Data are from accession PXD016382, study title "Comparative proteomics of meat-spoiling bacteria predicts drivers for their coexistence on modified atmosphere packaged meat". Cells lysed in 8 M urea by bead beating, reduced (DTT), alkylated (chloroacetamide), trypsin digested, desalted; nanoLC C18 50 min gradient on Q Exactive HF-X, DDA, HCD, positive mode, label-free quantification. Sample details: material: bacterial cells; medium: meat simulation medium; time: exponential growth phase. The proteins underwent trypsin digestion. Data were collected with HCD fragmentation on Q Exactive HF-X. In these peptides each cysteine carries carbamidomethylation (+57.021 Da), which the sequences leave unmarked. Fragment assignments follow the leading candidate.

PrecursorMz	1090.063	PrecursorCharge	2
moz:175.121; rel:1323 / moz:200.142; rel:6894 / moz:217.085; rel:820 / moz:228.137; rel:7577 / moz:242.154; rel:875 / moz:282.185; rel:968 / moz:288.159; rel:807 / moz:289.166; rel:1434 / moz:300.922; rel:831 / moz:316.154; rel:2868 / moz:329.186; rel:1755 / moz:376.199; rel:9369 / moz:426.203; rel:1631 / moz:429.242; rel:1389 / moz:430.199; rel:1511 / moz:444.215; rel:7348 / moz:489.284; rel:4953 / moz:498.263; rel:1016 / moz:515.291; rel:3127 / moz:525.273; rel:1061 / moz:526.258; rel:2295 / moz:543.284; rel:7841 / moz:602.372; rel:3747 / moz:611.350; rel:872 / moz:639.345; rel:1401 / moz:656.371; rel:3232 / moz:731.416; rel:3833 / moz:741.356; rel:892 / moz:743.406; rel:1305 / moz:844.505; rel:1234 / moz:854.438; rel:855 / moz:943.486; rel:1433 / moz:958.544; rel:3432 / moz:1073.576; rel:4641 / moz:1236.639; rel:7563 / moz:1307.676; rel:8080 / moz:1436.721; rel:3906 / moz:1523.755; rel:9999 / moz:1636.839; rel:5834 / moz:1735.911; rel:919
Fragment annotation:
175.12 y1
289.17 y2
376.20 y3
489.28 y4
602.37 y5
731.42 y6
844.51 y7
958.54 y8
1073.58 y9
1236.64 y10
1307.68 y11
1436.72 y12
1523.76 y13
1636.84 y14
1735.91 y15
228.14 b2
329.19 b3
444.22 b4
543.28 b5
656.37 b6
743.41 b7
943.49 b9
426.20 b4-18
525.27 b5-18
526.26 b5-17
639.35 b6-17
854.44 b8-18
200.14 a2
515.29 a5
217.09 internal TD
316.15 internal TDV
429.24 internal ITDV
Top hit: NITDVLSEAYDNIELLSNR, almost certain, 99%
Formula: C93H151N25O35 | Calculated monoisotopic mass: 2178.0804 Da | Source protein: Replicative DNA helicase (dnaC, A0A1D2LGJ3) | Protein positions: 159-177 | Protein's organism: Brochothrix thermosphacta | Order taken from the database: N1-I2